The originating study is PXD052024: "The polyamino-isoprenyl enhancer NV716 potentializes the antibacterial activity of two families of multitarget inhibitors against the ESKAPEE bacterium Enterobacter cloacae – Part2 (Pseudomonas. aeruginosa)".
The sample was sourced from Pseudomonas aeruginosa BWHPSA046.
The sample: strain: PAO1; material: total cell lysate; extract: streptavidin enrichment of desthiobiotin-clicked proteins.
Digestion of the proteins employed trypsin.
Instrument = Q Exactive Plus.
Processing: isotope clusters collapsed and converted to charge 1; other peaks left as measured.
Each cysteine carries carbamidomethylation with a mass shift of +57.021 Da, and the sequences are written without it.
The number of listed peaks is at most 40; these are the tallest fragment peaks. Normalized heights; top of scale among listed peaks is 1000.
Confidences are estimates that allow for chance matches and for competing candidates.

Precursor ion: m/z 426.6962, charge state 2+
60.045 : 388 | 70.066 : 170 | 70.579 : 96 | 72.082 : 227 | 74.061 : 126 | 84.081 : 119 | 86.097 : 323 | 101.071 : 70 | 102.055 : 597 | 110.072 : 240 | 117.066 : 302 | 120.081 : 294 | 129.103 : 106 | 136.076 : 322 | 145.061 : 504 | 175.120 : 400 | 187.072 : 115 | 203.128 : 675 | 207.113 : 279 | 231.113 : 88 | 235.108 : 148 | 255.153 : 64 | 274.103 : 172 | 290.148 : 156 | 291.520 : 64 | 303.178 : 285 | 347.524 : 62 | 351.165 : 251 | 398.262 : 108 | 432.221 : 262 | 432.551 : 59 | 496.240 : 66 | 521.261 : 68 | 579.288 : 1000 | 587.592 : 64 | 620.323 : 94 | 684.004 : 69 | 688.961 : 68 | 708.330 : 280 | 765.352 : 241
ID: SGEFEQR
Certainty: 99%
Close rivals: none found
Modified residues: none
Formula: C35H53N11O14
Monoisotopic mass: 851.3773 Da
Mass error: +0.6 ppm
Explained intensity: 56%
Bonds covered: 6 of 6
Taxon: Pseudomonas aeruginosa
Residues whose order the peaks leave open: none
Peak annotations:
60.045 : 388 a1 | 70.066 : 170 n/a | 70.579 : 96 n/a | 72.082 : 227 n/a | 74.061 : 126 n/a | 84.081 : 119 n/a | 86.097 : 323 n/a | 101.071 : 70 imm Q | 102.055 : 597 imm E | 110.072 : 240 n/a | 117.066 : 302 a2 | 120.081 : 294 imm F | 129.103 : 106 n/a | 136.076 : 322 n/a | 145.061 : 504 b2 | 175.120 : 400 y1 | 187.072 : 115 internal GE | 203.128 : 675 n/a | 207.113 : 279 n/a | 231.113 : 88 n/a | 235.108 : 148 n/a | 255.153 : 64 n/a | 274.103 : 172 b3 | 290.148 : 156 y4²⁺ | 291.520 : 64 n/a | 303.178 : 285 y2 | 347.524 : 62 n/a | 351.165 : 251 n/a | 398.262 : 108 n/a | 432.221 : 262 y3 | 432.551 : 59 n/a | 496.240 : 66 n/a | 521.261 : 68 n/a | 579.288 : 1000 y4 | 587.592 : 64 n/a | 620.323 : 94 n/a | 684.004 : 69 n/a | 688.961 : 68 n/a | 708.330 : 280 y5 | 765.352 : 241 y6